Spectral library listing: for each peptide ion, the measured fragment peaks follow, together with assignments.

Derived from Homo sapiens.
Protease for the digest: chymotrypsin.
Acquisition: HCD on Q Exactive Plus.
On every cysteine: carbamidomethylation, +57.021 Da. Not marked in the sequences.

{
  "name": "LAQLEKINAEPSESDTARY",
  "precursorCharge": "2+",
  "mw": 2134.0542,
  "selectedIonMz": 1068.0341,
  "mass_to_charge": [101.0713, 113.9394, 118.6717, 118.7274, 129.1025, 138.0552, 148.8434, 161.4083, 162.5413, 185.1292, 200.1030, 212.3123, 213.8655, 227.2691, 240.1349, 242.1496, 243.1339, 244.5732, 306.1516, 313.1860, 338.1833, 354.1780, 368.1954, 371.1908, 397.2107, 426.2724, 442.2309, 485.2702, 510.2664, 514.2107, 520.2274, 527.3167, 537.3020, 555.3090, 625.2933, 683.3760, 684.4114, 687.7046, 712.3286, 754.4162, 778.4814, 785.3620, 790.8766, 796.4901, 798.4194, 833.3719, 855.4154, 855.9028, 910.5280, 911.5444, 911.9404, 928.3885, 967.4538, 975.9669, 977.5065, 977.9797, 981.5635, 986.4960, 1008.4386, 1011.9836, 1022.4693, 1025.4500, 1050.5087, 1059.0250, 1059.5233, 1110.6149, 1154.4911, 1225.5297, 1226.5165, 1322.5376, 1339.5778, 1423.7074, 1452.6544, 1580.7690, 1581.7452, 1625.7856, 1709.7703, 1710.7988, 1822.8455],
  "h": [15.9, 4.8, 18.7, 16.3, 15.5, 5.2, 4.0, 4.1, 3.6, 10.3, 4.9, 4.2, 4.2, 7.6, 8.5, 9.3, 5.0, 3.8, 5.1, 67.7, 5.0, 4.7, 7.5, 9.1, 6.6, 17.1, 9.6, 39.3, 33.2, 5.4, 4.2, 4.2, 5.8, 25.8, 4.6, 32.4, 4.5, 4.9, 13.8, 5.9, 15.7, 4.4, 22.2, 49.3, 4.2, 5.5, 5.3, 4.7, 13.6, 6.5, 9.3, 4.8, 11.6, 14.1, 7.0, 6.8, 14.9, 8.5, 6.0, 8.3, 5.1, 100.0, 12.3, 17.2, 43.5, 21.7, 31.3, 37.8, 9.6, 8.1, 91.1, 6.5, 74.9, 24.8, 9.8, 6.6, 17.0, 9.6, 7.7],
  "ion": ["immonium Q", "", "", "", "", "", "", "", "", "b2", "internal AQ", "", "", "", "", "internal QL", "internal LE", "", "", "b3", "y2", "", "", "internal QLE", "", "b4", "internal AQLE", "internal EKIN", "y4", "", "", "a5", "b5-18", "b5", "y5", "", "", "", "y6", "", "b7-18", "", "y14(2+)", "b7", "", "", "y15(2+)", "", "b8", "", "y16(2+)", "y8", "y17-17(2+)", "y17(2+)", "b18(2+)", "", "b9", "", "y9-17", "", "", "y9", "", "precursor-18(2+)", "precursor-17(2+)", "b10", "y10", "y11", "", "y12-17", "y12", "", "y13", "y14", "", "b15", "y15", "", "y16"]
}
ID confidence: very strong, 99%